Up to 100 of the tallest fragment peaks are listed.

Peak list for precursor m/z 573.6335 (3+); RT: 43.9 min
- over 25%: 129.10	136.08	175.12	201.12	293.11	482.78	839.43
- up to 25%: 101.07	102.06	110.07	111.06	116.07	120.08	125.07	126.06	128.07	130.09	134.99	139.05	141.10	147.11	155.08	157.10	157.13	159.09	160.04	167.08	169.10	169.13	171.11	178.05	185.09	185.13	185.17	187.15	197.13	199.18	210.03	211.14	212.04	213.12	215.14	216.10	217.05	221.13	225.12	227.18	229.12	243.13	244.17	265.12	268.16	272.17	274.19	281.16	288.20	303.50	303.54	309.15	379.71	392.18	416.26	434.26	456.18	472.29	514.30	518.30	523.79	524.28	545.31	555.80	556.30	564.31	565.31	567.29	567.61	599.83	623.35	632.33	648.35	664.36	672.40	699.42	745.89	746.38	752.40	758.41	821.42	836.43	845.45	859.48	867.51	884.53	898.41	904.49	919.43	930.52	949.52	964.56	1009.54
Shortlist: {"DIYEYAPPAGKPELR": "99%"}
Modifications: none
Molecular formula: C79H119N19O24
Monoisotopic mass: 1717.8675 Da
Cleavages seen: 10 of 14
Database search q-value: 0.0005
Source protein: Aminotransferase class I/II-fold pyridoxal phosphate-dependent enzyme (KB449_05360, A0ABT6TDI4)
Fragment annotation:
mz,ion
175.12,y1 +R
288.20,y2 +L
514.30,y4 +PE
699.42,y6 +GK
867.51,y8 +PA
434.26,y8 2+
964.56,y9 +P
482.78,y9 2+
518.30,y10 2+ +A
599.83,y11 2+ +Y
664.36,y12 2+ +E
745.89,y13 2+ +Y
229.12,b2 +DI
392.18,b3 +Y
201.12,a2
456.18,internal YEY
102.06,Imm-E
136.08,Imm-Y

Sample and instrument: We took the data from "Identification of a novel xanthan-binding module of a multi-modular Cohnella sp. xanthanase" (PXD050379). Taxon: Cohnella sp. A xanthan-degrading Cohnella sp. isolate from spoiled food thickener was grown on LB, glucose mineral medium or xanthan mineral medium. Culture supernatant secretomes (three biological replicates per medium) were compared by label-free proteomics to find xanthan-induced enzymes, leading to the xanthanase CspXan9 and its novel CBM66 xanthan-binding module. The peptides result from digestion with trypsin. These are HCD spectra acquired on Q Exactive HF.